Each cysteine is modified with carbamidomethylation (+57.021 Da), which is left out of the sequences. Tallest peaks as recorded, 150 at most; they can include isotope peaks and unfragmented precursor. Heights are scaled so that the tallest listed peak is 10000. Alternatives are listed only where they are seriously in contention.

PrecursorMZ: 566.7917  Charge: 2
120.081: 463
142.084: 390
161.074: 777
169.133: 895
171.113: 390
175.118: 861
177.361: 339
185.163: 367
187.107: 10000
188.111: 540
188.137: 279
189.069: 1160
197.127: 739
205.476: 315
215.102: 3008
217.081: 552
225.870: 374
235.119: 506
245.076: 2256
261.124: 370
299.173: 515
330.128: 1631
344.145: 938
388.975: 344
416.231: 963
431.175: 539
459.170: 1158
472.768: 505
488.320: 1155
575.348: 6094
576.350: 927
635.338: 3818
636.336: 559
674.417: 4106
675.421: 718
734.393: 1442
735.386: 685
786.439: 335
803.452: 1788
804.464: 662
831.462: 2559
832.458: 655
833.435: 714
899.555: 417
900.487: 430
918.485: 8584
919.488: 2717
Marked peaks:
y1: 175.118
y4: 488.320
y5: 575.348
y6: 674.417
y7: 803.452
y8: 918.485
b2: 215.102
b3: 330.128
b4: 459.170
y7-NH3: 786.439
a2: 187.107
a4: 431.175
int DE-CO: 217.081
int DE: 245.076
int VDE: 344.145
a2 13C: 188.111
y5 13C: 576.350
y6 13C: 675.421
y8 13C: 919.488
Possible identities:
- DVDEVSSLIR	99%
Modifications: none
Mass error: -7.3 ppm
Explained intensity: 69%
Cleavages seen: 6 of 9
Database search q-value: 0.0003
Measured neutral mass: 1131.569 Da

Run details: The sample was prepared from Cricetulus griseus. Experimental condition: strain: CHO-K1 (monoclonal antibody producing); material: cells; medium: SFM-II; treatment: temperature shift to 31 °C. Cleaved with trypsin. Data were collected with HCD fragmentation on Orbitrap Eclipse.